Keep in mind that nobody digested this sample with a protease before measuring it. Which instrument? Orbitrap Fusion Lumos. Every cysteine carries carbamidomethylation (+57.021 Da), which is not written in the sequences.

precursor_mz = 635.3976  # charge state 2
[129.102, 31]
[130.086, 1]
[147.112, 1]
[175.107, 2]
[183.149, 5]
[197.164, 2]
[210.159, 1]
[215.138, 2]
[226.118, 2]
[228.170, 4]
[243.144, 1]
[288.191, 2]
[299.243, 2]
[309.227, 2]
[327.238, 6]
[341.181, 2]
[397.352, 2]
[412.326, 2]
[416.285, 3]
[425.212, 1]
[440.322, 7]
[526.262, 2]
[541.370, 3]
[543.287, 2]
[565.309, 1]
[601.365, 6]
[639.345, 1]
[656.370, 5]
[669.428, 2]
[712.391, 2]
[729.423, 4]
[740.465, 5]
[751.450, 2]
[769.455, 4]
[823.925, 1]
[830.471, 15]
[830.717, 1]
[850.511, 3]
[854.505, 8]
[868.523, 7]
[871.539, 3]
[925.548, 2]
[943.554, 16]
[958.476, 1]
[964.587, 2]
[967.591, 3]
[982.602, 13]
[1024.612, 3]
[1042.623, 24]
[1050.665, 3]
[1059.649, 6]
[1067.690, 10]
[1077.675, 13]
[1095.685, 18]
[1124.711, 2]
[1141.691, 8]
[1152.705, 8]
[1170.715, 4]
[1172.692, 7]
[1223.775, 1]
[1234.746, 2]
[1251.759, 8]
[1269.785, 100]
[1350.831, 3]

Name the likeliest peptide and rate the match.
KVVLTQANKLGV
Confidence in the match: 99%

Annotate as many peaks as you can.
175.107 is y2+; 210.159 is b2-H2O+; 215.138 is int. LT; 228.170 is b2+; 243.144 is int. NK; 288.191 is y3+; 299.243 is a3+; 309.227 is b3-H2O+; 327.238 is b3+; 412.326 is a4+; 416.285 is y4+; 440.322 is b4+; 541.370 is b5+; 601.365 is y6+; 669.428 is b6+; 712.391 is y7-NH3+; 729.423 is y7+; 740.465 is b7+; 830.471 is y8+; 854.505 is b8+; 925.548 is y9-H2O+; 943.554 is y9+; 964.587 is b9-H2O+; 982.602 is b9+; 1024.612 is y10-H2O+; 1042.623 is y10+; 1067.690 is a10+; 1077.675 is b10-H2O+; 1095.685 is b10+; 1124.711 is a11+; 1141.691 is y11+; 1152.705 is b11+; 1269.785 is prec+

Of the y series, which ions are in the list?
y2, y3, y4, y6, y7, y8, y9, y10 and y11.